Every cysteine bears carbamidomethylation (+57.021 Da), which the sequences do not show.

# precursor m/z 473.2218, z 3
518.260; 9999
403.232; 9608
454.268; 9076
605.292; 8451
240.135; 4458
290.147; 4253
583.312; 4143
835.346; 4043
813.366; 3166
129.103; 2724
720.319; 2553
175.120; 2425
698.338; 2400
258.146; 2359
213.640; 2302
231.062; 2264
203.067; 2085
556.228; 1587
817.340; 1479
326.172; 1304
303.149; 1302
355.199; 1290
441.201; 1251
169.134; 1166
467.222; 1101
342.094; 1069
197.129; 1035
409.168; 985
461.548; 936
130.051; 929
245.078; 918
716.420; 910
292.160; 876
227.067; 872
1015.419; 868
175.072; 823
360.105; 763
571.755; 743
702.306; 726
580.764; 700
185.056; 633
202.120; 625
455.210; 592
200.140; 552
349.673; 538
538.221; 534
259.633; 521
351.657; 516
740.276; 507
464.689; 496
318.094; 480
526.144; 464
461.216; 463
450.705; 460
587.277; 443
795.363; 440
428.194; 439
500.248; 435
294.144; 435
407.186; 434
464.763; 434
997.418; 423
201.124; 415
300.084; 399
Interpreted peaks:
* 175.120 = y1
* 290.147 = y2
* 403.232 = y3
* 202.120 = y3^2
* 518.260 = y4
* 259.633 = y4^2
* 605.292 = y5
* 303.149 = y5^2
* 720.319 = y6
* 835.346 = y7
* 580.764 = y10^2
* 258.146 = b2
* 355.199 = b3
* 454.268 = b4
* 583.312 = b5
* 292.160 = b5^2
* 698.338 = b6
* 349.673 = b6^2
* 813.366 = b7
* 407.186 = b7^2
* 450.705 = b8^2
* 1015.419 = b9
* 500.248 = y4-18
* 587.277 = y5-18
* 294.144 = y5-18^2
* 702.306 = y6-18
* 351.657 = y6-18^2
* 817.340 = y7-18
* 409.168 = y7-18^2
* 571.755 = y10-18^2
* 240.135 = b2-18
* 795.363 = b7-18
* 997.418 = b9-18
* 467.222 = precursor-18^3
* 169.134 = int(PV-28)
* 175.072 = int(DS-28)
* 185.056 = int(DS-18)
* 197.129 = int(PV)
* 203.067 = int(DS)
* 231.062 = int(DD)
* 245.078 = int(Q[+0.9840]D)
* 300.084 = int(DDS-18)
* 318.094 = int(DDS)
* 326.172 = int(EPV)
* 360.105 = int(Q[+0.9840]DD)
* 441.201 = int(PVQ[+0.9840]D)
* 556.228 = int(PVQ[+0.9840]DD)
Peptide call: KEPVQ[+0.9840]DDSDLDR (0.99)
Calculated monoisotopic mass: 1416.6369 Da
Precursor mass error: +4.7 ppm
Explained intensity: 87%
Protein match: Cytoplasmic dynein 1 intermediate chain 1 (DYNC1I1, O14576)
Taxon: Homo sapiens
Residues the ladder does not order: K1-E2

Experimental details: The sample was obtained from Homo sapiens. Digestion was done with trypsin. Fragmentation mode: HCD.